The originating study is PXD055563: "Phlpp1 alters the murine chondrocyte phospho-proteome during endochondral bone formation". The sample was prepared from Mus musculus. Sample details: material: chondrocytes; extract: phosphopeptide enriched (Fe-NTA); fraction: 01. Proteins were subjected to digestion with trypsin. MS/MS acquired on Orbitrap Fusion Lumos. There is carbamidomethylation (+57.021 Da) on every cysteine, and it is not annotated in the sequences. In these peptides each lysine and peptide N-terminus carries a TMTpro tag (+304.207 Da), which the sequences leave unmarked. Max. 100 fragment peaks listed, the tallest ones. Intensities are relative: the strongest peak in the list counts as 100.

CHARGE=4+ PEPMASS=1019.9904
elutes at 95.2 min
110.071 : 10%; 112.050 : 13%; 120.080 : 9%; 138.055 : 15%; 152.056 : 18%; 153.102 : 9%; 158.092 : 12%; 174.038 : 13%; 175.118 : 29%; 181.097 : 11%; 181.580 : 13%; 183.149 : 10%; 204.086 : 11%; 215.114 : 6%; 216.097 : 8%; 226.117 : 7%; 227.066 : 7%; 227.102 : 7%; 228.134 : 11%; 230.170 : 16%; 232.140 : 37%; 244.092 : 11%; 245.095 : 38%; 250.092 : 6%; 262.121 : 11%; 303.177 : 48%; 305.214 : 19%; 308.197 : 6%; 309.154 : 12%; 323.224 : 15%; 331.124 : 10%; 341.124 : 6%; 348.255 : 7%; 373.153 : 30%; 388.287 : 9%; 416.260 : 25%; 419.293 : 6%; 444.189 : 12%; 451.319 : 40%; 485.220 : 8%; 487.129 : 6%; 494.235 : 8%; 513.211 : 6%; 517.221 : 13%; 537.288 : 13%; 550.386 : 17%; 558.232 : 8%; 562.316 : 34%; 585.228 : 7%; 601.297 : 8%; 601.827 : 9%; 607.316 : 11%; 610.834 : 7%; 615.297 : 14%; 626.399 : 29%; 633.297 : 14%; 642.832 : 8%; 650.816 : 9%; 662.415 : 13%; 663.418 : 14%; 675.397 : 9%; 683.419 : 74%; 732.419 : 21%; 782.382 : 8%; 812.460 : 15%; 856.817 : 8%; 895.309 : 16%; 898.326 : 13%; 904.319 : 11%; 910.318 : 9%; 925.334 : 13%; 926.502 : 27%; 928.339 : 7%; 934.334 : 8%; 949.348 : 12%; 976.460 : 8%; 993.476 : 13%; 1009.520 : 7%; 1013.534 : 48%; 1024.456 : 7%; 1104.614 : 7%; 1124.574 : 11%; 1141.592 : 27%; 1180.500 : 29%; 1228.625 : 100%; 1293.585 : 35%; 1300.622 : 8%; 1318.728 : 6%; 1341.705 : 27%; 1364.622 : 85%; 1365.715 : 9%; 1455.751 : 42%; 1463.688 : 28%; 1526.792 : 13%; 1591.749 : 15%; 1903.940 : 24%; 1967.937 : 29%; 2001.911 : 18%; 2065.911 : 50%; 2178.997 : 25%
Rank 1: RS(+79.97)M(+15.99)EEFLAVQGSSQDLPM(+15.99)QANLSQSNEGPLLAGR
P(correct): 98%
Elemental formula: C161[13C]7H276N47[15N]2O62PS2 | Precursor mass error: +0.5 ppm | Backbone bonds with an ion: 22 of 33 | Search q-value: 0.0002 | Precursor neutral mass: 4075.932 Da
Ions assigned:
120.080 immonium F
158.092 y1-NH3
175.118 y1
215.114 y2-NH3
216.097 int SQ
228.134 int VQ
232.140 y2
244.092 int QD
245.095 int PM(+15.99)
303.177 y3
305.214 cleaved tag
331.124 int SQD
373.153 int PM(+15.99)Q
416.260 y4
444.189 b4-NH3^2+
517.221 b5^2+
558.232 int PM(+15.99)QAN
626.399 y6
683.419 y7
812.460 y8
926.502 y9
1013.534 y10
1024.456 b15-H2O^2+
1124.574 y11-NH3
1141.592 y11
1180.500 b6
1228.625 y12
1293.585 b7
1300.622 b8-CH4SO
1341.705 y13
1364.622 b8
1365.715 b9-H3PO4
1455.751 y14
1463.688 b9
1526.792 y15
1591.749 b10
1967.937 b15-H3PO4
2001.911 b15-CH4SO
2065.911 b15
2178.997 b16